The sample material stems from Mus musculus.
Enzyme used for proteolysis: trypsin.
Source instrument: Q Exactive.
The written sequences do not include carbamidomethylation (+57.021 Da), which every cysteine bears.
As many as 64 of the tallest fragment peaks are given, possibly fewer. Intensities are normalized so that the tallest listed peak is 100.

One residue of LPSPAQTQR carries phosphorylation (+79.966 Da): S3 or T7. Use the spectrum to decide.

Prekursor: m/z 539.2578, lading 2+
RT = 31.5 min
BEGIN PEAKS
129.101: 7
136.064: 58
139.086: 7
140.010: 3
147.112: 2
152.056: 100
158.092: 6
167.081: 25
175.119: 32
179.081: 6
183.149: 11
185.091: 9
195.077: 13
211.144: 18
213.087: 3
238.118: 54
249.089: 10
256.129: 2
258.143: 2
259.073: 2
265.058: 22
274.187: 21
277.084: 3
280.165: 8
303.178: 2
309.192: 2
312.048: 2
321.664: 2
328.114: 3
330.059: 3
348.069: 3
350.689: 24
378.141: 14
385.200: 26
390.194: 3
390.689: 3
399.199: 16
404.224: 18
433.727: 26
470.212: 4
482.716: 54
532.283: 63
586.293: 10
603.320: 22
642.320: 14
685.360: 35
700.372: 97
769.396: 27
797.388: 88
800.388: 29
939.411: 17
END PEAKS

LPS(+79.97)PAQTQR, with S3 as the site. Take y(6) 2+ at 350.689, y(4) at 532.283 and y(6) at 700.372: this evidence fits S3 and not T7.

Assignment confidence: very strong
Marked peaks:
158.09: y(1)-NH3
175.12: y(1)
183.15: a(2)
211.14: b(2)
265.06: PS(+79.97) internal
280.17: b(3)-H3PO4
303.18: y(2)
350.69: y(6) 2+
378.14: b(3)
385.20: y(7)-H3PO4 2+
404.22: y(3)
433.73: y(8)-H3PO4 2+
482.72: y(8) 2+
532.28: y(4)
586.29: y(5)-NH3
603.32: y(5)
700.37: y(6)
769.40: y(7)-H3PO4